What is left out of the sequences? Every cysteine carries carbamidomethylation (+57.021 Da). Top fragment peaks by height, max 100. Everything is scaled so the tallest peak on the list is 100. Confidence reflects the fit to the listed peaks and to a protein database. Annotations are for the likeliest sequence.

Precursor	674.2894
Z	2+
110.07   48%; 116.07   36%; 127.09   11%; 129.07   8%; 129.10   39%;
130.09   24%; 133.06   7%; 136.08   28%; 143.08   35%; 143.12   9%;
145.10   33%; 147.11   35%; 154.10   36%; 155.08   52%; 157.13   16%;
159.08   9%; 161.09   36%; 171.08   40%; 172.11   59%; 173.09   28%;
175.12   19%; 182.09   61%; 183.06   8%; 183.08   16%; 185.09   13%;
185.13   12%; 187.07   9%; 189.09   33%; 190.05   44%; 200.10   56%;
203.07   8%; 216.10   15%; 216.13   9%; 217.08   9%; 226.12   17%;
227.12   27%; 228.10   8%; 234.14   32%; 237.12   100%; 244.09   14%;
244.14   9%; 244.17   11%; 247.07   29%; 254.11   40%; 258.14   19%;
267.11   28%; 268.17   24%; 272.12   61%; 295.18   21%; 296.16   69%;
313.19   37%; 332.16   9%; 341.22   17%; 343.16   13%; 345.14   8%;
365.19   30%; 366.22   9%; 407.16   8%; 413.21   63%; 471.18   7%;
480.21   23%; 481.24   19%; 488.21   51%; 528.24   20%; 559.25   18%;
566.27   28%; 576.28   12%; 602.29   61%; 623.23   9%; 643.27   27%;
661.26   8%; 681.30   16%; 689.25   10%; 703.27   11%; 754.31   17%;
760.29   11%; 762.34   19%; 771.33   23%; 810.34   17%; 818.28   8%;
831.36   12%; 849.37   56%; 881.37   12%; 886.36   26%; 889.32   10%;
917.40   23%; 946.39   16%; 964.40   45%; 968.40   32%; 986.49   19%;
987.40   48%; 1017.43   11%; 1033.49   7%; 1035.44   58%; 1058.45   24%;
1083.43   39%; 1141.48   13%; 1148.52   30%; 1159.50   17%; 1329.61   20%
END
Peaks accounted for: 147.11 is y1, 234.14 is y2, 365.19 is y3, 480.21 is y4, 643.27 is y5, 771.33 is y6, 886.36 is y7, 987.40 is y8, 1058.45 is y9, 1159.50 is y10, 189.09 is b2, 129.10 is y1-H2O, 130.09 is y1-NH3, 216.13 is y2-H2O, 754.31 is y6-NH3, 1141.48 is y10-H2O, 171.08 is b2-H2O, 272.12 is b3-H2O, 343.16 is b4-H2O, 161.09 is a2, 345.14 is int(TDQ), 407.16 is int(DQY), 136.08 is Imm-Y
Leading candidate: STTATDQYDMSK (almost certain)
Modifications: none; Bond coverage: 10 of 11; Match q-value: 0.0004; Observed mass: 1346.564 Da; Cleavage: one end was not made by the enzyme

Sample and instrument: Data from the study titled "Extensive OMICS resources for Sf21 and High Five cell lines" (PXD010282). The study's record names Spodoptera frugiperda and Trichoplusia ni. The sample: strain: Sf21; material: cells; extract: tryptic peptides, high pH reversed-phase prefractionated; method: MaxQuant Andromeda peak list, HCD FTMS. enzyme=trypsin. Multiply charged fragments may be listed at their singly charged m/z, since the data were charge-deconvoluted.